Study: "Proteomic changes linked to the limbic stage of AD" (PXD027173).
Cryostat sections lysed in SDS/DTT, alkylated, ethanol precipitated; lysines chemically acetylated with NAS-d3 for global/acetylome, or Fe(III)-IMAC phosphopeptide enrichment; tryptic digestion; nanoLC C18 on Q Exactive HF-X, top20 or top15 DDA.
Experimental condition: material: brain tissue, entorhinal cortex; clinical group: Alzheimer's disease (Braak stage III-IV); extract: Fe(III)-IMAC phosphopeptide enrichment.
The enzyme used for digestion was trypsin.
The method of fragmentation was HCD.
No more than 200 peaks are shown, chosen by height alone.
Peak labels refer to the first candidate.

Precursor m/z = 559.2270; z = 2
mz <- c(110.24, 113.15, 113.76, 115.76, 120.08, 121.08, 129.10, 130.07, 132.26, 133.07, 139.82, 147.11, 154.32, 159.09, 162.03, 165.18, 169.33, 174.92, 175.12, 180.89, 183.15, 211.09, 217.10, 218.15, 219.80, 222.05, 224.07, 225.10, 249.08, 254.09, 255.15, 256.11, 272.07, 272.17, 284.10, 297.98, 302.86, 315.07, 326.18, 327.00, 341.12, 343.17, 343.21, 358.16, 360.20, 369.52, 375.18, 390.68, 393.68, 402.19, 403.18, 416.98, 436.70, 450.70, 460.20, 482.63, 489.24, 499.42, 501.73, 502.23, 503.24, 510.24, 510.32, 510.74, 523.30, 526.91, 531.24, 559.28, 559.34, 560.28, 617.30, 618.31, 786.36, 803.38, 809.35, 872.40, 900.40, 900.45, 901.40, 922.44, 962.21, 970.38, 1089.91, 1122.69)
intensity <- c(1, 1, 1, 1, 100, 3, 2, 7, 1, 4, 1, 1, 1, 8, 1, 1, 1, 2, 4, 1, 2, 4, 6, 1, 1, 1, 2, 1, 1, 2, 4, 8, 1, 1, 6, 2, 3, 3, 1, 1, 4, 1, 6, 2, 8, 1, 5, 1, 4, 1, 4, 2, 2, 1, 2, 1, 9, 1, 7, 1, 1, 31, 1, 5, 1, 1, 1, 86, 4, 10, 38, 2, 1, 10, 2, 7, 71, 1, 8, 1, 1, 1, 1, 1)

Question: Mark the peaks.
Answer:
120.08: imm F
121.08: imm F M+1
159.09: imm W
175.12: y1
217.10: b2-H3PO4
315.07: b2
343.17: y3-NH3
360.20: y3
393.68: y7-NH3^2
402.19: y7^2
403.18: b3-H3PO4
436.70: y8-H3PO4^2
460.20: b4-H3PO4
489.24: y4
510.24: parent-H3PO4^2
510.74: parent-H3PO4^2 M+1
531.24: b5-H3PO4
617.30: y6
618.31: y6 M+1
786.36: y7-NH3
803.38: y7
872.40: y8-H3PO4
970.38: y8

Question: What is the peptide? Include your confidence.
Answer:
  FS[Phospho]WGAEGQR 0.99

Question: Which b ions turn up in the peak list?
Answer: b2.

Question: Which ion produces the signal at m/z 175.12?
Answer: For m/z 175.12, the assignment is y1: the last residue (R), charge 1+.

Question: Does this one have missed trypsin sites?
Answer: Missed sites: 0.

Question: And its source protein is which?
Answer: Myelin basic protein (MBP, P02686), residues 248 to 256.